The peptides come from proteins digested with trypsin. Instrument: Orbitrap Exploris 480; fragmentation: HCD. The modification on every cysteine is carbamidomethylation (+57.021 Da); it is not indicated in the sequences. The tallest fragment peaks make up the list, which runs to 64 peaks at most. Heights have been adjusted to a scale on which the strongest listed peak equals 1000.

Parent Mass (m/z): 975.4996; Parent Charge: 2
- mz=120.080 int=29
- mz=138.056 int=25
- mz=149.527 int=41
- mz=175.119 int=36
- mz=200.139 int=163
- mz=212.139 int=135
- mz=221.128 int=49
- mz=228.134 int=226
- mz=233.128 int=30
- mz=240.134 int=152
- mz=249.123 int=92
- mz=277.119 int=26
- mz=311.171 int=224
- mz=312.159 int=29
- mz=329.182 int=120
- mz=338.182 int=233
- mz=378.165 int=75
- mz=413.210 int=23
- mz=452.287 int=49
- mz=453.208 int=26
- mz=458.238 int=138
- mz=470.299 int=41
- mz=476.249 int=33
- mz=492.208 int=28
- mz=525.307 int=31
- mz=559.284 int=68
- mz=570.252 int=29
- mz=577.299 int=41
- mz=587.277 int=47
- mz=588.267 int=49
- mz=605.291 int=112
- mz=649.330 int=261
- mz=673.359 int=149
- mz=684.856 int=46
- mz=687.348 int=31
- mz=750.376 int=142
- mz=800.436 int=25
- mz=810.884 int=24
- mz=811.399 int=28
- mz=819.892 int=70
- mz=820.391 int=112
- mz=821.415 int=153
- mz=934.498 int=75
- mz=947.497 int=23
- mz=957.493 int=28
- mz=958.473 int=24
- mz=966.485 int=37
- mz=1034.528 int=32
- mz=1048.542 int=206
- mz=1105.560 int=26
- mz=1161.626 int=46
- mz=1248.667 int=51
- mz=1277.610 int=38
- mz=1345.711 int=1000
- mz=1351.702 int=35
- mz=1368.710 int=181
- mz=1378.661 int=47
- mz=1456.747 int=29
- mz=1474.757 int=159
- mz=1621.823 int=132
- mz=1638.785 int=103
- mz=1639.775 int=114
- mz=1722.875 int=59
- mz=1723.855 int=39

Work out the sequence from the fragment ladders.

With m/z 975.4996 and charge 2+, the precursor has a neutral mass of 1948.985 Da.

y series | from C-terminus | start H2O + H+ (19.018):
y1 175.119: +156.101 = R
y2 338.182: +163.063 = Y
y3 453.208: +115.026 = D
y5 649.330: +196.122 = possibly P + V
y6 750.376: +101.046 = T
y7 821.415: +71.039 = A
y8 934.498: +113.083 = L/I
y9 1048.542: +114.044 = N
y10 1161.626: +113.084 = L/I
y11 1248.667: +87.041 = S
y12 1345.711: +97.044 = P
y13 1474.757: +129.046 = E
y14 1621.823: +147.066 = F
y15 1722.875: +101.052 = T
From: last y ion; to: whole peptide (MH+); difference: 227.12 = possibly L/I + N, or Q + V

The b-ion series, read from the N-terminus, with a start of 1.007 (one proton):
b2 228.134: +227.127 = possibly A + R, or L/I + N, or Q + V
b3 329.182: +101.048 = T
b4 476.249: +147.067 = F
b5 605.291: +129.042 = E

That gives <227.127>TFEPSLNLAT<196.122>DYR; these steps do not settle the rest. Each L may be isoleucine.

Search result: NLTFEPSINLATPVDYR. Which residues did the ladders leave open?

- NL: calculated 227.127, observed 227.127
- PV: calculated 196.121, observed 196.122
Whole peptide: calculated 1948.989 Da, measured 1948.985.

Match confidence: 99%
Fragment assignments: 175.12 [y1], 338.18 [y2], 453.21 [y3], 649.33 [y5], 750.38 [y6], 821.42 [y7], 934.50 [y8], 1048.54 [y9], 1161.63 [y10], 1248.67 [y11], 1345.71 [y12], 673.36 [y12++], 1474.76 [y13], 1621.82 [y14], 1722.88 [y15], 228.13 [b2], 329.18 [b3], 476.25 [b4], 605.29 [b5], 1456.75 [y13-H2O], 311.17 [b3-H2O], 458.24 [b4-H2O], 587.28 [b5-H2O], 588.27 [b5-NH3], 200.14 [a2], 577.30 [a5], 221.13 [int TF-CO], 249.12 [int TF], 277.12 [int FE], 378.17 [int TFE], 120.08 [Imm-F]